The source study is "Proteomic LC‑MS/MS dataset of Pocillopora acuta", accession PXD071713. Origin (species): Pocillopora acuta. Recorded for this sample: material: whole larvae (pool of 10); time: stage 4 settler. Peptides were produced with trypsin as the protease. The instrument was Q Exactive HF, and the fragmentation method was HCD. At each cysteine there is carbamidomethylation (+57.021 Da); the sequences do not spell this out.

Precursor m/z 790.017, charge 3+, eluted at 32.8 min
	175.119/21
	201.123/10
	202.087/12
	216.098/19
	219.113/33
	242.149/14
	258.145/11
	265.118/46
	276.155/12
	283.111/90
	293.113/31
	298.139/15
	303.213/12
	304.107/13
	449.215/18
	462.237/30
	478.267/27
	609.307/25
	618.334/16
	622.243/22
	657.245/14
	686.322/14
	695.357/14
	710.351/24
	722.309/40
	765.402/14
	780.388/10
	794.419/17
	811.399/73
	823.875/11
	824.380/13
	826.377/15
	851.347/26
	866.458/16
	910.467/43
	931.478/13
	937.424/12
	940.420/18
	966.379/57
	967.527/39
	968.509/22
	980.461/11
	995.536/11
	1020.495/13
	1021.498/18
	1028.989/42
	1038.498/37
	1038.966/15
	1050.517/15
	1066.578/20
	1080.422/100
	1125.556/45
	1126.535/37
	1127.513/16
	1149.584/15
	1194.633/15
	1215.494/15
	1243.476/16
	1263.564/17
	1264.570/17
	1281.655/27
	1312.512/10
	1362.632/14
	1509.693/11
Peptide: RYETGDEDNYSQVTTFWEK (prob. 99%)
Matched intensity: 41% | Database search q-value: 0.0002 | Neutral mass: 2367.029 Da
Peak labels: {"y2": 276.155, "y3": 462.237, "y4": 609.307, "y5": 710.351, "y6": 811.399, "y7": 910.467, "y9": 1125.556, "y13++": 823.875, "b3": 449.215, "b6": 722.309, "b7": 851.347, "b8": 966.379, "b9": 1080.422, "b10": 1243.476, "b10++": 622.243, "y2-H2O": 258.145, "y8-NH3": 1021.498, "b11-H2O": 1312.512, "b11-NH3++": 657.245, "a10": 1215.494, "y13++ iso1": 824.380}
Probably co-isolated: M(+15.99)YPAELHFVHWNSTCPSFK, 3+, precursor 789.69. Ions: y4 478.267, y7 826.377, y8 940.420, y10 1263.564, y11 1362.632, y12 1509.693